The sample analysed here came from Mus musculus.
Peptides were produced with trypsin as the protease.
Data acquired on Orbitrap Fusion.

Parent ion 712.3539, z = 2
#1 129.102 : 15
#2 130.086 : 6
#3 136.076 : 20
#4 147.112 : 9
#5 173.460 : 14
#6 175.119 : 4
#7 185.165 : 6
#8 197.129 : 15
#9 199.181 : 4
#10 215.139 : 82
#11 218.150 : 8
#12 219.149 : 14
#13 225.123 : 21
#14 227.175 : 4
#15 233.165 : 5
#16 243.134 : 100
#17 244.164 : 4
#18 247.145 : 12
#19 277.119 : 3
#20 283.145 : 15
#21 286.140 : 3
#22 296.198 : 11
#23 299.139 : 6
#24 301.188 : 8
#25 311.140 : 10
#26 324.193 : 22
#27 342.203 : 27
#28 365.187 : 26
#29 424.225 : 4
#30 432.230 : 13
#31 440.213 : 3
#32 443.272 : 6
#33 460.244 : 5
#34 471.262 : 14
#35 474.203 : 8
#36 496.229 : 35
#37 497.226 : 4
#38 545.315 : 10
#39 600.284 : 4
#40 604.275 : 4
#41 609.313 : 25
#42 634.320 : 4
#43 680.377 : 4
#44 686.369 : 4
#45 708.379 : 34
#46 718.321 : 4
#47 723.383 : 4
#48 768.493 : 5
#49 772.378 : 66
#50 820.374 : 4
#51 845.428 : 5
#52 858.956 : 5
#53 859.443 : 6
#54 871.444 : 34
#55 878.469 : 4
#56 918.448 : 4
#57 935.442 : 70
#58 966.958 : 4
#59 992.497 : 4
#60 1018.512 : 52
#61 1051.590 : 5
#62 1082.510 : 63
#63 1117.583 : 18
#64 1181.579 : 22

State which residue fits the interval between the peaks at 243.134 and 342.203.
For a gap of 99.069, the match is valine (V), with residue mass 99.068.

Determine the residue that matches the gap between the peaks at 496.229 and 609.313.
The observed gap, 113.084, agrees with the residue mass of leucine or isoleucine (L/I), 113.084.

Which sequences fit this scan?
1. ELVFYYLMM(+15.99)AK	very likely

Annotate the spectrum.
y1 = 147.112, y2 = 218.150, y3 = 365.187, y4 = 496.229, y5 = 609.313, y6 = 772.378, y7 = 935.442, y8 = 1082.510, y9 = 1181.579, b2 = 243.134, b3 = 342.203, y1-H2O = 129.102, y1-NH3 = 130.086, y3-CH4SO = 301.188, y4-CH4SO = 432.230, y5-CH4SO = 545.315, y6-CH4SO = 708.379, y7-CH4SO = 871.444, y8-CH4SO = 1018.512, y9-CH4SO = 1117.583, b2-H2O = 225.123, b3-H2O = 324.193, b4-H2O = 471.262, a2 = 215.139, int VF-CO = 219.149, int VF = 247.145, int FY-CO = 283.145, int FY = 311.140, int YYL = 440.213, int FYY = 474.203, imm Y = 136.076, y4 isotope = 497.226

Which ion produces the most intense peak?
The peak at m/z 243.134 comes from b2, that is, the first 2 residues (EL), charge 1+.

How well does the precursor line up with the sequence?
The theoretical m/z is 712.3536, which gives an error of +0.4 ppm.

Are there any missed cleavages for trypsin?
No.

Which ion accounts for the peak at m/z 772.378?
The peak at m/z 772.378 belongs to y6, i.e. the last 6 residues (YLMMAK), charge 1+.